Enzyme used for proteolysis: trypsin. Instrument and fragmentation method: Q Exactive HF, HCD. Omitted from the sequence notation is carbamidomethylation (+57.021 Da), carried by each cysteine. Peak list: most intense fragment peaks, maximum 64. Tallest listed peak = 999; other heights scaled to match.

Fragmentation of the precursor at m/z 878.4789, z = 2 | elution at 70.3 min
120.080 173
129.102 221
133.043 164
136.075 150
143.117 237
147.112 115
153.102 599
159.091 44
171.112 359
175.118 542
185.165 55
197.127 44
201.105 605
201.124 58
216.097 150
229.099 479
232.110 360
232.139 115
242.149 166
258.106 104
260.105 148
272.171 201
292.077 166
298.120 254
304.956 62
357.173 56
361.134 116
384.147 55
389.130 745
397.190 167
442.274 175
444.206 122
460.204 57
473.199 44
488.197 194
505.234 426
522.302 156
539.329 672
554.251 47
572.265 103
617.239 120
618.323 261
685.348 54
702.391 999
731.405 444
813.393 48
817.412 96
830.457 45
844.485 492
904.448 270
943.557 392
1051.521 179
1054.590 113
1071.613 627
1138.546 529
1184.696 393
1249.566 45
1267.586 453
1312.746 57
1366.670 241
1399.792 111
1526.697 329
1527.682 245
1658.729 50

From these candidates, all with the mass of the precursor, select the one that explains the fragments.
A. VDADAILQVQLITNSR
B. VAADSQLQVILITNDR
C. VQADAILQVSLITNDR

Answer: B
A count of matched b and y ions gives 1 for A, 16 for B and 4 for C.

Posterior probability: 99%
Identified fragments:
143.117: a2+
153.102: b2-H2O+
171.112: b2+
175.118: y1+
242.149: b3+
258.106: internal AAD
357.173: b4+
444.206: b5+
505.234: y4+
554.251: b6-H2O+
572.265: b6+
618.323: y5+
685.348: b7+
731.405: y6+
844.485: y7+
943.557: y8+
1054.590: y9-NH3+
1071.613: y9+
1184.696: y10+
1312.746: y11+
1399.792: y12+